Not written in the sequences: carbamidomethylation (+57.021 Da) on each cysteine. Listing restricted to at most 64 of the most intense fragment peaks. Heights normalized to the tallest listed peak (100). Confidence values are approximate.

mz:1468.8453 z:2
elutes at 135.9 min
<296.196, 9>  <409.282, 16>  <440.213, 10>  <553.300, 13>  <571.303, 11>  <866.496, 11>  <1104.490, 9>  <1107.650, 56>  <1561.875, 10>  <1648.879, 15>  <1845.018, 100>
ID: EGTGILPVVLLPVSPELDPVPADLQIVR
Chance of being right: 0.60
Fragment ions: 296.196 int(PVV); 409.282 int(LPVV); 440.213 b5-H2O; 553.300 b6-H2O; 571.303 b6; 866.496 b9; 1107.650 y10; 1561.875 y14; 1648.879 y15; 1845.018 y17

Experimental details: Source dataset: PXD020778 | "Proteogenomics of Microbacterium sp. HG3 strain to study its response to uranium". Sample origin: Microbacterium sp. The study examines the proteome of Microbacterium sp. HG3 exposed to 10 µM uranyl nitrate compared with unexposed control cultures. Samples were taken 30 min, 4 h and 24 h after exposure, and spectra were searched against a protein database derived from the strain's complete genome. Sample conditions: strain: HG3. Cleaved with trypsin. MS used: Q Exactive HF.